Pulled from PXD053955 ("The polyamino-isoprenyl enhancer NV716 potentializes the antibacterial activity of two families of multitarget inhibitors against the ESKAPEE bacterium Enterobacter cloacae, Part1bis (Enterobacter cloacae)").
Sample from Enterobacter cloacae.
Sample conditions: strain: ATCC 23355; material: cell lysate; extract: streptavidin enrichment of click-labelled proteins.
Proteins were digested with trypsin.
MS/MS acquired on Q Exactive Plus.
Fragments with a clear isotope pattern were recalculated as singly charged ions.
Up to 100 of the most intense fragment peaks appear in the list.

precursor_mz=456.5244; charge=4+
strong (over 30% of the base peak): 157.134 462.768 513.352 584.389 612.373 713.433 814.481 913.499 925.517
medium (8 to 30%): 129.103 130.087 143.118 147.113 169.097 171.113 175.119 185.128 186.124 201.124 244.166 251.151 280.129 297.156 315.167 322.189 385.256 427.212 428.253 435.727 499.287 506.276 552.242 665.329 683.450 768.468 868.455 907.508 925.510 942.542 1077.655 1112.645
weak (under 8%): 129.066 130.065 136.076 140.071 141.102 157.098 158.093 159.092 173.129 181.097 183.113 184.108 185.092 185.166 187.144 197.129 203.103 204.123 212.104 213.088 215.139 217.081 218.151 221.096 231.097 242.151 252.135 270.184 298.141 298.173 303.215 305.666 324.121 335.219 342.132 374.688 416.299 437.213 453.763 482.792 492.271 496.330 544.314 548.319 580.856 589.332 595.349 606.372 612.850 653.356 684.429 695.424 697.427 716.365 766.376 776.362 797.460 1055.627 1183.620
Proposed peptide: [+57.0215]-ALEKIVGLQTEAPLKR
ID confidence: uncertain
Other contenders: ALEK[+57.0215]IVGLQTEAPLKR [outside chance]; ALE[+57.0215]KIVGLQTEAPLKR [outside chance]
Precursor neutral mass: 1822.068 Da
Fragment annotation for the first candidate:
| m/z | ion |
|---|---|
| 175.119 | y1 |
| 303.215 | y2 |
| 416.299 | y3 |
| 513.352 | y4 |
| 584.389 | y5 |
| 713.433 | y6 |
| 814.481 | y7 |
| 942.542 | y8 |
| 1055.627 | y9 |
| 1112.645 | y10 |
| 129.066 | b1 |
| 242.151 | b2 |
| 499.287 | b4 |
| 612.373 | b5 |
| 768.468 | b7 |
| 158.093 | y1-NH3 |
| 496.330 | y4-NH3 |
| 695.424 | y6-H2O |
| 797.460 | y7-NH3 |
| 925.510 | y8-NH3 |
| 462.768 | y8-H2O++ |
| 548.319 | y10-NH3++ |
| 595.349 | b5-NH3 |
| 298.173 | b5-NH3++ |
| 129.103 | VG-CO internal |
| 141.102 | AP-CO internal |
| 143.118 | GL-CO internal |
| 157.098 | VG internal |
| 169.097 | AP internal |
| 171.113 | GL internal |
| 203.103 | TE-CO internal |
| 213.088 | TE-H2O internal |
| 231.097 | TE internal |
| 270.184 | IVG internal |
| 280.129 | EAP-H2O internal |
| 298.141 | EAP internal |